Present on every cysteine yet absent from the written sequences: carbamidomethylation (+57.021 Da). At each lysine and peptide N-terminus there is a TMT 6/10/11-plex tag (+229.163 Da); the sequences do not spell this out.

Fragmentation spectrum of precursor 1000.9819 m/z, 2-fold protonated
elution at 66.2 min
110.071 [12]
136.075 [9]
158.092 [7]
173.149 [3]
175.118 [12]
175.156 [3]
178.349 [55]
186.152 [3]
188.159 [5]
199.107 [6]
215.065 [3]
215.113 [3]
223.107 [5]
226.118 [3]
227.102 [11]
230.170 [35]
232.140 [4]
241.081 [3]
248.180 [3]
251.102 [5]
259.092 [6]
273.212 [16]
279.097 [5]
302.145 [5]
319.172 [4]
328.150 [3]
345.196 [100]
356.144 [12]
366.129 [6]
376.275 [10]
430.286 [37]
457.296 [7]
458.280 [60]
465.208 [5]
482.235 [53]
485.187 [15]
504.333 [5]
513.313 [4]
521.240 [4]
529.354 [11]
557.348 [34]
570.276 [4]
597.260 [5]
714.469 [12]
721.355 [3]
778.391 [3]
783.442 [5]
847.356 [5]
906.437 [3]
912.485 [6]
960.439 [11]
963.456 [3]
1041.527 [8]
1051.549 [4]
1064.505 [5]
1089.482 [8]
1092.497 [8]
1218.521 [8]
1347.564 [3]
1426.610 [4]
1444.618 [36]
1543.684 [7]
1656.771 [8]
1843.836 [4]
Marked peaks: y1+ +R at 175.118, y2+ +G at 232.140, y3+ +S at 319.172, y4+ +Y at 482.235, y5+ +D at 597.260, y7+ +SY at 847.356, y8+ +L at 960.439, y9+ +E at 1089.482, y10+ +E at 1218.521, y11+ +E at 1347.564, y12+ +P at 1444.618, y13+ +V at 1543.684, y14+ +I at 1656.771, b1+ +D at 345.196, b2+ +I at 458.280, b3+ +V at 557.348, b5+ +PE at 783.442, b6+ +E at 912.485, b7+ +E at 1041.527, y1-NH3+ at 158.092, y2-NH3+ at 215.113, y3-NH3+ at 302.145, y4-NH3+ at 465.208, y12-H2O+ at 1426.610, a2+ at 430.286, a3+ at 529.354, PE-CO internal at 199.107, SY-CO internal at 223.107, PE internal at 227.102, EE-H2O internal at 241.081, SY internal at 251.102, EE internal at 259.092, YD internal at 279.097, PEE internal at 356.144, SYD internal at 366.129, PEEE internal at 485.187, imm. Y at 136.075, cleaved tag at 230.170
Likeliest peptide: DIVPEEELSYDYSGR [secure]
Elemental formula: C85[13C]4H134N19[15N]O32 | Monoisotopic mass: 1999.9578 Da | Mass error: -4.3 ppm | Intensity explained: 75% | Bond coverage: 13 of 14 | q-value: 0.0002 | Source protein: Histone-lysine N-methyltransferase SETMAR (SETMAR, Q53H47) | Position in protein: 251-265 | Protein's organism: Homo sapiens | Measured neutral mass: 1999.949 Da | Residues whose order the peaks leave open: S9-Y10
Probable co-eluting peptide: MCLSANGEHPSLVSCNPSDPLQK [z=3] - y1+ at 376.275, y2+ at 504.333, b2+ at 521.240, y4+ at 714.469, b4+ at 721.355, b6+ at 906.437, b7+ at 963.456, b8+ at 1092.497

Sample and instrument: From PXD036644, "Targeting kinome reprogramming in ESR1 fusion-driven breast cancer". Species in the dataset: Homo sapiens and Mus musculus. The sample: material: patient-derived xenograft tumor; clinical group: ER-positive breast cancer; fraction: 05. Digestion enzyme: trypsin. MS2 spectra: HCD, acquired on LTQ Orbitrap.